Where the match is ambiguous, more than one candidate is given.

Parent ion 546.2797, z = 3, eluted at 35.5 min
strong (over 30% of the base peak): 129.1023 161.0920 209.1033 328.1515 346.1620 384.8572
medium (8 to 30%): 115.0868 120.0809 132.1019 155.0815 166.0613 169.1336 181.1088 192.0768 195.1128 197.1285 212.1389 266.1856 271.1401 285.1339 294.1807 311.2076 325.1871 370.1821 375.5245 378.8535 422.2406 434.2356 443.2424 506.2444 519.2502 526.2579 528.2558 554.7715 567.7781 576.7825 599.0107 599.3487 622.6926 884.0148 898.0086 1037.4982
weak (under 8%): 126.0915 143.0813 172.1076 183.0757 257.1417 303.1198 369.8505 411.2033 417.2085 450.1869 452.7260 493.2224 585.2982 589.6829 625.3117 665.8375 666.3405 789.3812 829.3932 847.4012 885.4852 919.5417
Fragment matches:
209.1033,b2
161.0920,y2
346.1620,b3
328.1515,b3-H2O
422.2406,PPVQ internal
294.1807,PPV internal
181.1088,a2
576.7825,b10++
169.1336,PV-CO internal
120.0809,F immonium
271.1401,y3-H2O
528.2558,b9++
285.1339,HF internal
567.7781,b10-H2O++
519.2502,b9-H2O++
195.1128,PP internal
197.1285,PV internal
1037.4982,b9-H2O
325.1871,PVQ internal
257.1417,HF-CO internal
789.3812,b7-H2O
625.3117,b11++
143.0813,y2-H2O
666.3405,y7-NH3
665.8375,b12-H2O++
Peptide candidates:
1. AHHFGKEFTPPVQAA	0.99
Modified residues: none; Molecular formula: C76H109N21O20; Precursor error: +0.9 ppm; Intensity explained: 54%; Cleavages seen: 6 of 14; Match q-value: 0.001; From protein: Hemoglobin subunit beta (HBB, P68871); Species: Homo sapiens

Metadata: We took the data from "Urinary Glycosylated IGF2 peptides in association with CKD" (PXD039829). Sample organism: Homo sapiens. Recorded for this sample: material: urine; method: CE-MS/MS, Orbitrap Velos, positive mode, HCD. Enzyme: none (no digestion step).